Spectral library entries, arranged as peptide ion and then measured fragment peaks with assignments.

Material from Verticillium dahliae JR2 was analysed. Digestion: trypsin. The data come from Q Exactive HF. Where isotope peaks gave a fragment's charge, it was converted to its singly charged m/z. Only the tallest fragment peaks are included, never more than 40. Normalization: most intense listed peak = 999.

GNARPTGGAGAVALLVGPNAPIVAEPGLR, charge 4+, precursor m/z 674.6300
• 211.144=67 [int. PI]
• 212.103=104 [int. PN]
• 269.125=64 [int. GPN]
• 283.141=112 [int. PNA]
• 301.187=59
• 312.167=69
• 340.162=159 [int. GPNA]
• 394.208=49
• 395.268=53
• 422.203=62
• 425.251=56 [y4-NH3]
• 439.230=70
• 442.278=401 [y4]
• 476.286=77 [y9++]
• 571.320=128 [y5]
• 642.358=352 [y6]
• 653.866=53 [b15++]
• 741.427=354 [y7]
• 839.411=186 [b10]
• 854.512=109 [y8]
• 882.455=45 [a11]
• 893.429=49 [b11-NH3]
• 910.449=672 [b11]
• 951.563=999 [y9]
• 979.504=42
• 981.500=79
• 1009.511=158
• 1009.519=324 [b12]
• 1022.599=114 [y10]
• 1063.530=55 [b13-NH3]
• 1080.555=681 [b13]
• 1107.563=54
• 1136.631=52
• 1175.618=49 [b14-H2O]
• 1193.639=266 [b14]
• 1233.694=141 [y12]
• 1290.716=189 [y13]
• 1306.720=54 [b15]
• 1405.788=56 [b16]
• 1744.943=47 [b20]
Certainty: near certain

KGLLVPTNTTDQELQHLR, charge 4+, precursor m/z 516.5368
• 147.113=212
• 171.112=92 [int. GL]
• 173.128=75
• 175.120=206 [y1]
• 199.108=81 [int. PT]
• 216.098=60 [int. TN]
• 253.094=105
• 284.197=135 [int. GLL]
• 288.203=210 [y2]
• 299.208=134 [b3]
• 310.176=262
• 384.296=87 [a4]
• 395.264=66 [b4-NH3]
• 398.276=81
• 412.291=468 [b4]
• 425.263=431 [y3]
• 453.250=80 [y7-H2O++]
• 466.337=62
• 483.365=276 [a5]
• 511.361=984 [b5]
• 519.770=121 [y8++]
• 536.293=66 [y4-NH3]
• 553.320=395 [y4]
• 611.808=62 [y10-H2O++]
• 619.811=121
• 666.404=336 [y5]
• 705.869=74
• 795.443=215 [y6]
• 906.481=235 [y7-NH3]
• 913.378=348
• 923.501=241 [y7]
• 1026.464=840
• 1038.529=234 [y8]
• 1111.553=151
• 1139.557=999
• 1240.619=230 [y10]
• 1336.647=122 [y11-H2O]
• 1465.699=113
• 1535.748=89 [y13-NH3]
• 1547.788=422
Certainty: near certain